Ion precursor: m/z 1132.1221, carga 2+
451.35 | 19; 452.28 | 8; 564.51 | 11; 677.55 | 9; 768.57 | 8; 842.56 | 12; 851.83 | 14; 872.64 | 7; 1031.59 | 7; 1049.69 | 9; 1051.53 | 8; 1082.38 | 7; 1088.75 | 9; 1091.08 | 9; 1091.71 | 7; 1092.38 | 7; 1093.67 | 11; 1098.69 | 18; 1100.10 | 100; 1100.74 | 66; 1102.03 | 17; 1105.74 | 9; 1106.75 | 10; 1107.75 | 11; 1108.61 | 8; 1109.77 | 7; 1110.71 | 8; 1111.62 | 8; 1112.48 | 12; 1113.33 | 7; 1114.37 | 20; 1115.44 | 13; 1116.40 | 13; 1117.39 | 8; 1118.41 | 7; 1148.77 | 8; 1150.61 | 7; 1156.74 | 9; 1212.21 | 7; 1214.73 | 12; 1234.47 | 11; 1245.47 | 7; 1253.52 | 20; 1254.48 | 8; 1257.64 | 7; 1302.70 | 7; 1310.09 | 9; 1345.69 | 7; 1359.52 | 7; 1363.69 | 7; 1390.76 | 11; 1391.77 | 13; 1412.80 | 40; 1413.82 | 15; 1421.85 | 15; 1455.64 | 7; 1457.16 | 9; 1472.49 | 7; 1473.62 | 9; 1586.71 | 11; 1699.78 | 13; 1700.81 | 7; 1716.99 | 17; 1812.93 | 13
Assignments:
y1+ 451.35
y2+ 564.51
y3+ 677.55
y6+ 1049.69
y7+ 1148.77
y10+ 1421.85
b4+ 842.56
b8+ 1214.73
b9+ 1345.69
b10+ 1473.62
b11+ 1586.71
b12+ 1699.78
b13+ 1812.93
y6-H2O+ 1031.59
b10-H2O+ 1455.64
b12+ 13C 1700.81
Sequence: (+304.21)-FM(+15.99)QDASDVMQLLLK(+304.21)
Probability: 99%
Molecular formula: C88[13C]14H169N19[15N]4O29S2 | Explained intensity: 20% | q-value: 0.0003 | Protein's organism: Homo sapiens | Order not shown by the fragments: F1-D4, A5-D7

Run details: Taxon: Homo sapiens. The protease here was trypsin. Instrument used: Orbitrap Fusion Lumos. Fragmentation used: CID. Fragment m/z values are accurate only to about 0.5.